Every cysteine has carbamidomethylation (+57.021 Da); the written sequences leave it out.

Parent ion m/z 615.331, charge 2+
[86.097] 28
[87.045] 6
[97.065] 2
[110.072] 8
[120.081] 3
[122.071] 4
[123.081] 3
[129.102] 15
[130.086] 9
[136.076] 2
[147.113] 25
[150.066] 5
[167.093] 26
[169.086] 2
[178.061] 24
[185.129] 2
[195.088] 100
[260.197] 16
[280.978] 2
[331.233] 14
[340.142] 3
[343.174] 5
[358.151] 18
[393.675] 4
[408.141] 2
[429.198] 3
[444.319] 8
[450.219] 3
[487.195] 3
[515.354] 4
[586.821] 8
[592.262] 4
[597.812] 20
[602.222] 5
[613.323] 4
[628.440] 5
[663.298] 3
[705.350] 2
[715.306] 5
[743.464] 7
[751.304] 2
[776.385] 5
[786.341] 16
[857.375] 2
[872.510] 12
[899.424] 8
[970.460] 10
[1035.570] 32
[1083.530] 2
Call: GHYEDIALALK
Reliability: near certain
PTMs: none
Chemical formula: C56H88N14O17
Intensity explained: 80%
Bond coverage: 10 of 10
Stretches of unproven order: none
Peak identities:
86.097 Imm-L/I
110.072 Imm-H
129.102 y1-H2O+
130.086 y1-NH3+
136.076 Imm-Y
147.113 y1+
167.093 a2+
185.129 internal IA
195.088 b2+
260.197 y2+
331.233 y3+
340.142 b3-H2O+
358.151 b3+
393.675 b7++
408.141 internal YED
429.198 internal EDIA
444.319 y4+
450.219 b8++
487.195 b4+
515.354 y5+
586.821 y10++
602.222 b5+
628.440 y6+
715.306 b6+
743.464 y7+
786.341 b7+
872.510 y8+
899.424 b8+
970.460 b9+
1035.570 y9+

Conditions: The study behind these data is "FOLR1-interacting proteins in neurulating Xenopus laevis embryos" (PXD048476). The sample originates from Xenopus laevis. Protease: trypsin. Run on Q Exactive.